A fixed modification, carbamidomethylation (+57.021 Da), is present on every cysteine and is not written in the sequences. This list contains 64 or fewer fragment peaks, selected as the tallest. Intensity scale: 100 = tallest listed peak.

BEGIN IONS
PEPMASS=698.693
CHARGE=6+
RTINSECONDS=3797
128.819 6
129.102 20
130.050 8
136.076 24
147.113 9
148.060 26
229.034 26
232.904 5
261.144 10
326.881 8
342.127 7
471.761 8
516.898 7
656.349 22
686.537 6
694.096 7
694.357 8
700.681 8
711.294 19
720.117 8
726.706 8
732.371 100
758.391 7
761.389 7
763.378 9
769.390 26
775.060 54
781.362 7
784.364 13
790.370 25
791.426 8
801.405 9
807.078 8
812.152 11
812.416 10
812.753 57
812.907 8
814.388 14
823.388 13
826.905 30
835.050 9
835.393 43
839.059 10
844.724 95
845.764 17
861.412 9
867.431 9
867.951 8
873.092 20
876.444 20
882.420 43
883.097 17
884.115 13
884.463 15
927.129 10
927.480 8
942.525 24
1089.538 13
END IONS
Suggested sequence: KVKEESQLPGTGGPEDVLQPVQRAEAERPEEQAEASGLK (0.60)
Fragment matches: 129.10 [y1-H2O]; 147.11 [y1]; 342.13 [int PED]; 471.76 [b8^2+]; 656.35 [b13^2+]; 732.37 [y20^3+]; 769.39 [b15^2+]; 775.06 [y21^3+]; 812.42 [b7-NH3]; 812.75 [y22^3+]; 826.91 [b16^2+]; 845.76 [y23^3+]; 867.43 [b17-H2O^2+]; 876.44 [b17^2+]; 884.12 [y24^3+]; 927.13 [y25^3+]; 942.53 [b8]; 1089.54 [y20-NH3^2+]

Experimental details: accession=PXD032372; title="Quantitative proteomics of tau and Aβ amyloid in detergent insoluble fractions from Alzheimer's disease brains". Biological source: Homo sapiens. Sarkosyl-insoluble pellets from frontal cortex of Alzheimer's disease brains were analysed by quantitative proteomics to measure amyloid-beta and tau peptides and their modifications. All runs are from AD brains; there is no control group. Sample details: material: frontal cortex; clinical group: Alzheimer's disease. Protease used: Lys-N. Recorded with HCD fragmentation (instrument: Orbitrap Eclipse).